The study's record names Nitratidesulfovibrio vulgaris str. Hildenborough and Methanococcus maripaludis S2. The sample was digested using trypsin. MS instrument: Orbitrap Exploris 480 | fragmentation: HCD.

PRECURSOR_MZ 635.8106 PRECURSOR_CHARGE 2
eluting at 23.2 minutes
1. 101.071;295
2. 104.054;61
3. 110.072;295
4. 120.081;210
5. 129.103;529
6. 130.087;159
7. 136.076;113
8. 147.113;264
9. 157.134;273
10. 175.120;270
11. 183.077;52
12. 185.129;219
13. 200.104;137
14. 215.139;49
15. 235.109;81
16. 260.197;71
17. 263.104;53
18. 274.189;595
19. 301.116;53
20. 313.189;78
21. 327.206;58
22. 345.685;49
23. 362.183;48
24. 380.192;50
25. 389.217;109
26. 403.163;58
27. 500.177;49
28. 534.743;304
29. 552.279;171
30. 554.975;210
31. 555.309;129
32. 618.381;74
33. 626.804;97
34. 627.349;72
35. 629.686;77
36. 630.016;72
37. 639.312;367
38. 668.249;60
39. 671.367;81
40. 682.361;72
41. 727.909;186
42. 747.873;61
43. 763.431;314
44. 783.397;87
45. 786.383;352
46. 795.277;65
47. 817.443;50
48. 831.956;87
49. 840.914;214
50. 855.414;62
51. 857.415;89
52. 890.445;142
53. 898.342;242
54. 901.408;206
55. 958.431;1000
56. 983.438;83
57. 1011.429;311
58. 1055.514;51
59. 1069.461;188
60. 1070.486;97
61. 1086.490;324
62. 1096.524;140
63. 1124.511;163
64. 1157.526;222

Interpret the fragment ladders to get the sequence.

Given a precursor m/z of 635.8106 and a charge of 2+, the neutral mass equals 1269.607 Da.

Start at 19.018 (water plus a proton) and follow the y series from the C-terminus:
y1 175.120: +156.102 = R
y2 274.189: +99.069 = V
y3 389.217: +115.028 = D
y4 552.279: +163.062 = Y
y5 639.312: +87.033 = S
y6 786.383: +147.071 = F
y7 901.408: +115.025 = D
y8 958.431: +57.023 = G
y9 1086.490: +128.059 = Q
y10 1157.526: +71.036 = A
Between the last y ion and the whole peptide (MH+): 113.09 = L/I

Series: b; read from: N-terminus; start: a proton (1.007):
b2 185.129: +184.122 = a gap that could be A + L/I
b3 313.189: +128.060 = Q

The matching peptide is IAQGDFSYDVR; 1269.599 Da is its calculated mass. The masses do not tell L from I, so that choice is not read from the ladders.

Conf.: near certain, 99%
Ions assigned:
Imm-Q	101.071
Imm-F	120.081
Imm-Y	136.076
a2+	157.134
y1+	175.120
b2+	185.129
internal-AQ	200.104
internal-FS	235.109
internal-DF	263.104
y2+	274.189
internal-QGD	301.116
b3+	313.189
y3+	389.217
y9-H2O++	534.743
y4+	552.279
precursor-H2O++	626.804
y5+	639.312
y6+	786.383
y7+	901.408
y8+	958.431
y9-NH3+	1069.461
y9+	1086.490
y10+	1157.526